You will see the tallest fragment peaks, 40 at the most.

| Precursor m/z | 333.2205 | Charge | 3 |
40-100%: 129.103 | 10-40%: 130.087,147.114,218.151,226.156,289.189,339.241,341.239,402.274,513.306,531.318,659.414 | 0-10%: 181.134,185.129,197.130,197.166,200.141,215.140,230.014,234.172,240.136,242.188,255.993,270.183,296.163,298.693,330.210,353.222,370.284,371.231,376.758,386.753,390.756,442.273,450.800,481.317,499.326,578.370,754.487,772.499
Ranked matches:
1) PKIKEIAAK (99%)
Theoretical neutral mass: 996.6332 Da
Mass error: +6.5 ppm
Cleavages seen: 8 of 8
Precursor neutral mass: 996.640 Da
Order not fixed by the main ion series: none
Labelled peaks: 147.114 (y1); 218.151 (y2); 289.189 (y3); 402.274 (y4); 531.318 (y5); 659.414 (y6); 330.210 (y6(2+)); 772.499 (y7); 386.753 (y7(2+)); 450.800 (y8(2+)); 226.156 (b2); 339.241 (b3); 234.172 (b4(2+)); 298.693 (b5(2+)); 390.756 (b7(2+)); 129.103 (y1-H2O); 130.087 (y1-NH3); 200.141 (y2-H2O); 513.306 (y5-H2O); 754.487 (y7-H2O); 578.370 (b5-H2O); 499.326 (prec(2+)); 185.129 (internal-IA); 242.188 (internal-KI); 353.222 (internal-IKE-H2O); 370.284 (internal-KIK); 371.231 (internal-IKE)

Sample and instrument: Sample species: Homo sapiens. The peptide ions were fragmented by HCD.